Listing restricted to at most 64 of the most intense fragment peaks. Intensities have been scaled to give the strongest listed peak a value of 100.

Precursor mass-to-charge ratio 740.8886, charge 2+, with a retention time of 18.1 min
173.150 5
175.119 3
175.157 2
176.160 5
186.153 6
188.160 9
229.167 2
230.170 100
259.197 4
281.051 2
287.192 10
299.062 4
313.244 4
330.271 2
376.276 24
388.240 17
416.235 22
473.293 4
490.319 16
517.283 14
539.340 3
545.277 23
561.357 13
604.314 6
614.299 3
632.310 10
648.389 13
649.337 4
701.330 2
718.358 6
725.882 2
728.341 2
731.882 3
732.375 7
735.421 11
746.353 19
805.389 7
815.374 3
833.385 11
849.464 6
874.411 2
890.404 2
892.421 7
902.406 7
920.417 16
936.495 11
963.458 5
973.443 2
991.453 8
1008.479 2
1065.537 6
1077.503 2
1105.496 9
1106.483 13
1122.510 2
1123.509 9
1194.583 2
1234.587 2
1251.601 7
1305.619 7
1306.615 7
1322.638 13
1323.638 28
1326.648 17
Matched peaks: tag ion = 230.170, y1 = 376.276, b3 = 545.277, b2 = 416.235, b5 = 746.353, a2 = 388.240, b7 = 920.417, y2 = 490.319, a3 = 517.283, y3 = 561.357, y4 = 648.389, b6 = 833.385, y7 = 936.495, y5 = 735.421, b1 = 287.192, b4 = 632.310, b9 = 1105.496, b8 = 991.453, a7 = 892.421, parent-NH3^2+ = 732.375, b7-H2O = 902.406, a6 = 805.389, a4 = 604.314, y6 = 849.464, a5 = 718.358, y8 = 1065.537, a8 = 963.458, a1 = 259.197, y2-NH3 = 473.293, parent-H2O^2+ = 731.882, b6-H2O = 815.374, b4-H2O = 614.299, a9 = 1077.503, b8-H2O = 973.443, y9 = 1194.583, b5-H2O = 728.341
Leading candidate: [+229.1629]-GEESNSSANK[+229.1629]
Match probability: 0.99
Other possibilities: none found
Modified residues: a TMT 6/10/11-plex tag on the N-terminus and a TMT 6/10/11-plex tag on K10 | Precursor error: +3.7 ppm | Matched intensity: 72% | Bonds covered: 9 of 9 | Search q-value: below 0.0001 | Neutral mass: 1479.763 Da | Residues the ladder does not order: none

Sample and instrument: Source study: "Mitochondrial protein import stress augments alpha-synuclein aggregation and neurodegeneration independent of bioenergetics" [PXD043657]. Origin (species): Mus musculus. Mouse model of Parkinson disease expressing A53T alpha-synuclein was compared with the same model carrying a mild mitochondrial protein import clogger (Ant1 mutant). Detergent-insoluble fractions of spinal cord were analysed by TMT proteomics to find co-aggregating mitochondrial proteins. Experimental condition: material: spinal cord, Triton X-100 insoluble fraction; extract: 0.5% Triton X-100 insoluble fraction. Peptides were generated by digestion with trypsin. Acquisition was done on Orbitrap Fusion Lumos.